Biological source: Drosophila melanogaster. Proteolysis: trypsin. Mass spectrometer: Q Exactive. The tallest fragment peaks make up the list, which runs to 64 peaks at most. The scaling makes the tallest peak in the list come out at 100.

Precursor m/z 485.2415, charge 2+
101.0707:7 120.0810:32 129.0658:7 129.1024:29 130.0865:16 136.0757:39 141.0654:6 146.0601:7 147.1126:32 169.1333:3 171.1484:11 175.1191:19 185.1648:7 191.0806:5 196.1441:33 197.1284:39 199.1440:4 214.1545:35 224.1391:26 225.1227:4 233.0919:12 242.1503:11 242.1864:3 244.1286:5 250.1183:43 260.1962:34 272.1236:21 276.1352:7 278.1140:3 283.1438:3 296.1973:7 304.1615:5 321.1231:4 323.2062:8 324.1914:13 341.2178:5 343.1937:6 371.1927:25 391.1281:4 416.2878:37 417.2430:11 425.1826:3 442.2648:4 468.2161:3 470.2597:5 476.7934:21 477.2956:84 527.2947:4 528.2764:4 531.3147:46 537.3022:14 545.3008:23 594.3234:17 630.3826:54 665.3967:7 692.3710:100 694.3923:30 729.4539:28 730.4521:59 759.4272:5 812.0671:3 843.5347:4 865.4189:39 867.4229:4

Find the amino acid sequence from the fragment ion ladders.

The 2+ precursor at m/z 485.2415 corresponds to a neutral mass of 968.468 Da.

From a start of water plus a proton (19.018), the y ions read from the C-terminal end:
y1 175.1191: +156.1013 = R
y2 304.1615: +129.0424 = E
y3 417.2430: +113.0815 = L/I
y4 545.3008: +128.0578 = Q
y5 692.3710: +147.0702 = F
MH+ - last y ion: 277.10 = a gap, perhaps N + Y

b series, N-terminal residue first, counted from a proton (1.007):
b2 278.1140: +277.1067 = a gap, perhaps N + Y
b3 425.1826: +147.0686 = F

Combined: {277.1067}FQLER. These steps give only the mass of each gap. L = Leu or Ile.

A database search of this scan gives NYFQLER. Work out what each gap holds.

- NY: calculated 277.106, observed 277.1067
Its calculated mass is 968.472 Da, and the precursor gives 968.468.

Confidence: confident, 99%
Labelled peaks: y1 = 175.1191 | y2 = 304.1615 | y3 = 417.2430 | y4 = 545.3008 | y5 = 692.3710 | b2 = 278.1140 | b3 = 425.1826 | y4-H2O = 527.2947 | y4-NH3 = 528.2764 | a2 = 250.1183 | int QLE = 371.1927 | imm(Q) = 101.0707 | imm(F) = 120.0810 | imm(Y) = 136.0757
Apparently also in the isolation window: QLVVDGVIK (2+, m/z 485.80): y1 = 147.1126 | b2 = 242.1503 | y2 = 260.1962 | b3 = 341.2178 | y4 = 416.2878 | y5 = 531.3147 | y6 = 630.3826 | y7 = 729.4539